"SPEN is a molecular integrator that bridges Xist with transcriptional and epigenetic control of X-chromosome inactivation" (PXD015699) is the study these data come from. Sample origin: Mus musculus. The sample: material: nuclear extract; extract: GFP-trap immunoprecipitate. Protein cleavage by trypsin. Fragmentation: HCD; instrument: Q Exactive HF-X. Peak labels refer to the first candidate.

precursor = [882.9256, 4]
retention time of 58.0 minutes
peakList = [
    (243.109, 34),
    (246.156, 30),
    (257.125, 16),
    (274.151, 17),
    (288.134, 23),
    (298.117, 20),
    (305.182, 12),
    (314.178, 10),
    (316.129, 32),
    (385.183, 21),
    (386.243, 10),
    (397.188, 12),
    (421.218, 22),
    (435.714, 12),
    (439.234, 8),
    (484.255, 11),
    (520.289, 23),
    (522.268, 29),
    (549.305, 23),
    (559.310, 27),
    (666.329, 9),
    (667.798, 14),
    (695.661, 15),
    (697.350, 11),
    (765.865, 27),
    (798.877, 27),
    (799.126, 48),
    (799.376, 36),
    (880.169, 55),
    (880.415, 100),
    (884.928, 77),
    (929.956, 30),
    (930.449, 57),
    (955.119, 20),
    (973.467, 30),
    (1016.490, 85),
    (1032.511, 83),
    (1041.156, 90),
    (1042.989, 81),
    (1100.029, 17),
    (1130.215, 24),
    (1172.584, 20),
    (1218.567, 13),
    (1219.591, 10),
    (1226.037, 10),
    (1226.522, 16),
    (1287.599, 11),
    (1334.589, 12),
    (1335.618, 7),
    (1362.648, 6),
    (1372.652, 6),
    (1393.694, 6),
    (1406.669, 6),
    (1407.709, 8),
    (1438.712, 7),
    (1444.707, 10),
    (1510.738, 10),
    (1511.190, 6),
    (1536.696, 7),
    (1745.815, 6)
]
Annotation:
| m/z | ion |
|---|---|
| 305.182 | y3 +ASK |
| 549.305 | y5 +PF |
| 1745.815 | y15 |
| 1042.989 | y18^2+ +PQN |
| 695.661 | y18^3+ |
| 257.125 | b3 +AAN |
| 385.183 | b4 +Q |
| 484.255 | b5 +V |
| 666.329 | b12^2+ |
| 1444.707 | b13 +L |
| 1287.599 | y11-17 |
Possible peptides: {"AANQVEETLHTHLPQNPETNFRDSSYPFASK": 0.90}
Molecular formula: C154H230N44O52
Theoretical neutral mass: 3527.6706 Da
Precursor mass error: +0.8 ppm
Explained intensity: 14%
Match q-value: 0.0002
Taxon: Mus musculus